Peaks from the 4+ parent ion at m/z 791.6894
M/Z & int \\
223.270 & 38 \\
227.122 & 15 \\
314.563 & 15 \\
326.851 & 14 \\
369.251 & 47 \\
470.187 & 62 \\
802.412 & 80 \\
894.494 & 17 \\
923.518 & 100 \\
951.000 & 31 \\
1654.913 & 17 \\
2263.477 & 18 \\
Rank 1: IKVLPADADINIDSIVEGLKGSIPQGMELK
Estimated probability: 0.60
Not ruled out: nothing close
Observed mass: 3162.728 Da
Fragment annotation: [(923.518, "b9"), (802.412, "y7"), (470.187, "PADAD internal"), (951.000, "y18++")]

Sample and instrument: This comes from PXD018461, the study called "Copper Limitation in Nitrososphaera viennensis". Sample from Nitrososphaera viennensis EN76. Experimental condition: strain: EN76; material: cells; treatment: copper limitation (TETA chelator); time: 13 days; extract: TRIzol protein extract. Digestion protease: trypsin. These spectra were measured on Q Exactive Plus. Fragment m/z values are singly charged equivalents where a charge could be assigned, and as recorded otherwise.